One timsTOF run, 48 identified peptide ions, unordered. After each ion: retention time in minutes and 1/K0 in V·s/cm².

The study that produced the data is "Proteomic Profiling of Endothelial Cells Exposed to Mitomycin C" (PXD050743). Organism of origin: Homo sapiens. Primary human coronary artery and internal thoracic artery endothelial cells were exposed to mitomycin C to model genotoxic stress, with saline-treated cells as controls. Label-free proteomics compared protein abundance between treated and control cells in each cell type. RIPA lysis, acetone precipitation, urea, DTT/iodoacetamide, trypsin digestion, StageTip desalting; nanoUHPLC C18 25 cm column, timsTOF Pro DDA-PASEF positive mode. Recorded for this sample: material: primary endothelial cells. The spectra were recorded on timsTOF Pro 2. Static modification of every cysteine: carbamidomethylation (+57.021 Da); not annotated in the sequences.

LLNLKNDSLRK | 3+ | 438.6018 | 16.1 min | 0.741
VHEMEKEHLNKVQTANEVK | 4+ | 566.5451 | 8.8 min | 0.888
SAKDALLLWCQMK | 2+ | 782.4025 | 43.1 min | 1.030
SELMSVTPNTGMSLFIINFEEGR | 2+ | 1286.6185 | 62.0 min | 1.272
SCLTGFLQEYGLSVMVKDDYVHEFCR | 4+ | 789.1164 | 59.2 min | 0.981
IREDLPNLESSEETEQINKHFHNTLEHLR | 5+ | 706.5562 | 38.2 min | 0.925
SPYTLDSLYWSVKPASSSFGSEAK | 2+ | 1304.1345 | 49.7 min | 1.331
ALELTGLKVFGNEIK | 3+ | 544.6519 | 49.6 min | 0.843
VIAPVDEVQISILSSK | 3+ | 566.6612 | 52.3 min | 0.824
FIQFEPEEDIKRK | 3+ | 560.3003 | 25.5 min | 0.786
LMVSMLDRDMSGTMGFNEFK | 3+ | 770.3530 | 52.9 min | 1.006
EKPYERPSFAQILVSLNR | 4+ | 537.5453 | 48.2 min | 0.823
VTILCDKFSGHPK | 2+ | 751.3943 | 18.4 min | 1.059
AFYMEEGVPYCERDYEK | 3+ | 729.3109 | 30.3 min | 0.889
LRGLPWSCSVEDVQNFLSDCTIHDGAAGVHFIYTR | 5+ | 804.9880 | 59.4 min | 0.976
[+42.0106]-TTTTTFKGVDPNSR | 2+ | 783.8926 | 20.2 min | 1.039
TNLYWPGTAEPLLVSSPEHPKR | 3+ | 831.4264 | 44.4 min | 1.061
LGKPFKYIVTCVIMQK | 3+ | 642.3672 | 41.6 min | 0.929
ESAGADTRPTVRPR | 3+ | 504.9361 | 7.3 min | 0.805
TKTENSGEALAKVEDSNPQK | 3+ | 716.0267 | 12.3 min | 0.970
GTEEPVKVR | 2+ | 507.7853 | 8.5 min | 0.860
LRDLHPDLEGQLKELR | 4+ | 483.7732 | 29.2 min | 0.832
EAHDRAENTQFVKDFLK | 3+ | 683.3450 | 27.7 min | 0.918
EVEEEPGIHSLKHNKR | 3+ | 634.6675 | 7.8 min | 0.842
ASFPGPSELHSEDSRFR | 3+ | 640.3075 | 23.4 min | 0.863
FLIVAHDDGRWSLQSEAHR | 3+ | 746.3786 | 31.7 min | 0.967
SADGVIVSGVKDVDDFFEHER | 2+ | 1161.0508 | 53.8 min | 1.297
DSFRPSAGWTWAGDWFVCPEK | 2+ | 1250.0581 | 58.4 min | 1.281
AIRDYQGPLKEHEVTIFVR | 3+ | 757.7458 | 31.7 min | 0.918
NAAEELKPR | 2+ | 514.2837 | 8.7 min | 0.877
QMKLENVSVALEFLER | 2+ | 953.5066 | 56.2 min | 1.120
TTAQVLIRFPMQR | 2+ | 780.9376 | 39.7 min | 1.052
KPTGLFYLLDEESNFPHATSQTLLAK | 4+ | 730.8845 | 55.7 min | 0.959
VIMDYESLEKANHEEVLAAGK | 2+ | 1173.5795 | 33.0 min | 1.264
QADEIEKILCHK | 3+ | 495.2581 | 26.7 min | 0.748
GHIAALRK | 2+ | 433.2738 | 6.5 min | 0.797
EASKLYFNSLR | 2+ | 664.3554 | 24.0 min | 0.962
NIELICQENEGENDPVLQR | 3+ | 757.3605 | 35.9 min | 0.932
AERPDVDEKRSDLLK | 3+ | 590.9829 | 11.9 min | 0.839
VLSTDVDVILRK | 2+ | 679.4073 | 34.2 min | 0.990
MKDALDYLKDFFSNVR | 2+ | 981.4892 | 61.2 min | 1.208
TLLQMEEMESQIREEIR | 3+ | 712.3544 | 50.8 min | 0.925
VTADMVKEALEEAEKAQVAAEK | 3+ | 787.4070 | 50.3 min | 1.034
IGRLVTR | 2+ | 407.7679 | 9.2 min | 0.757
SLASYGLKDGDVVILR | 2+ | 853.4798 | 39.9 min | 1.126
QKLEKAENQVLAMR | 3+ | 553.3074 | 16.7 min | 0.847
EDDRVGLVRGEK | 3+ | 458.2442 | 9.7 min | 0.769
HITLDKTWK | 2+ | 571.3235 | 14.6 min | 0.880